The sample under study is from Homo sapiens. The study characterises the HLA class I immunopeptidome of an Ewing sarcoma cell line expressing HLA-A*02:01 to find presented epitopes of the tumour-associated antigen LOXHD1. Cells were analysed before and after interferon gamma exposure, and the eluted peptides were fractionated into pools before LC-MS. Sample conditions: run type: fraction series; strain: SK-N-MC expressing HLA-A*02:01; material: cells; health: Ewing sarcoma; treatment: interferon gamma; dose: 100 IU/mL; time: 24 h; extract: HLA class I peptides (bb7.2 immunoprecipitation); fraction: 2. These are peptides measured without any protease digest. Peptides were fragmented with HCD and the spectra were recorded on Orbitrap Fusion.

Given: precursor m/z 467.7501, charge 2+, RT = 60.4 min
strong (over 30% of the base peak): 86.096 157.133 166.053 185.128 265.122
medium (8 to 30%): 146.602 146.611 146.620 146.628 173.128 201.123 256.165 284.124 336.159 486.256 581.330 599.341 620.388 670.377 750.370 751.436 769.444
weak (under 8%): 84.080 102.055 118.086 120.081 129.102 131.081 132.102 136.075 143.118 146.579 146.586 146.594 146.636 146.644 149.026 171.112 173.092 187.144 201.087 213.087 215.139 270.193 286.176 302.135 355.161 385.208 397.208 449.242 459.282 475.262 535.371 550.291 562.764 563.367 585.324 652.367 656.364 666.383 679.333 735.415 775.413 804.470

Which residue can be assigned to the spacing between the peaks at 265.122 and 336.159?
Observed difference: 71.037. Matching residue: alanine (A). Residue mass: 71.037.

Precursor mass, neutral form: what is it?
The calculation (m/z − 1.00728) × 2 returns 933.486 Da.

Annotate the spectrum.
166.05 is y1, 265.12 is y2, 336.16 is y3, 449.24 is y4, 550.29 is y5, 679.33 is y6, 750.37 is y7, 185.13 is b2, 256.17 is b3, 385.21 is b4, 486.26 is b5, 599.34 is b6, 670.38 is b7, 769.44 is b8, 201.12 is y2-CH4SO, 581.33 is b6-H2O, 652.37 is b7-H2O, 751.44 is b8-H2O, 157.13 is a2, 143.12 is int AV-CO, 171.11 is int AV, 173.09 is int AE-CO, 187.14 is int TI-CO, 201.09 is int AE, 215.14 is int TI, 284.12 is int AET-H2O, 286.18 is int TIA, 302.14 is int AET, 86.10 is imm. L/I, 102.06 is imm. E

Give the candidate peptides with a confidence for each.
ALAETIAVM[+15.9949]
Certainty: secure, 99%

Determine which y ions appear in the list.
y1, y2, y3, y4, y5, y6 and y7.

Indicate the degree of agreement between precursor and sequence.
Theoretical m/z = 467.7493, thus error = +1.6 ppm.

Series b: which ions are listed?
b2, b3, b4, b5, b6, b7 and b8.

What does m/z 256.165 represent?
m/z 256.165 corresponds to b3, i.e. the first 3 residues (ALA), charge 1+.